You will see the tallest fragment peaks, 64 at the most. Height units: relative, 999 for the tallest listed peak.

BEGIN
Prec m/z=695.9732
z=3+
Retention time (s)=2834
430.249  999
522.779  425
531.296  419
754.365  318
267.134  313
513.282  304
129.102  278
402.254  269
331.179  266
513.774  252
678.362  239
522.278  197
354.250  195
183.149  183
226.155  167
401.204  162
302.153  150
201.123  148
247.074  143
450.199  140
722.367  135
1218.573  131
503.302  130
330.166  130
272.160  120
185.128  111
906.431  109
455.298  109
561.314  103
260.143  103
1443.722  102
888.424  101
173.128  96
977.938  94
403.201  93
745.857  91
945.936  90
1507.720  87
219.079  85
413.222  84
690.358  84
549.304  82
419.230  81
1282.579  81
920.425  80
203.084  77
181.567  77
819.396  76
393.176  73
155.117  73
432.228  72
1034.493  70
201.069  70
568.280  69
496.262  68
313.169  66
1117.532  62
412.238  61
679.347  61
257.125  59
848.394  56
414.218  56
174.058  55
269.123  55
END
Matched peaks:
219.08 → a2
247.07 → b2
401.20 → y6-H2O²⁺
561.31 → y4
690.36 → y5
722.37 → y12-CH4SO²⁺
745.86 → y12-NH3²⁺
754.37 → y12²⁺
819.40 → y6
848.39 → y14²⁺
888.42 → y7-H2O
906.43 → y7
920.43 → y16²⁺
945.94 → y17-CH4SO²⁺
977.94 → y17²⁺
1034.49 → y8
1117.53 → y9-CH4SO
1218.57 → y10-CH4SO
1282.58 → y10
1443.72 → y12-CH4SO
1507.72 → y12
Proposed peptides:
1. MDGSGMPKTM[Oxidation]QSEETRVW: firm, 99%
Mods: oxidation on M10
Monoisotopic mass: 2084.8965 Da
Share of listed intensity explained: 24%
Bond coverage: 10 of 17
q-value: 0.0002
Protein: Calcium/calmodulin-dependent protein kinase type II subunit delta (CAMK2D, Q13557)
Order not shown by the fragments: G3-S4, G5-M6, P7-K8, T9-M10, T15-W18

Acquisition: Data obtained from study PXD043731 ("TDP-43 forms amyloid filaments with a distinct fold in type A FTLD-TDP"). Source organism: Homo sapiens. Peptides were produced with chymotrypsin as the protease. Data were collected with HCD fragmentation on Orbitrap Eclipse.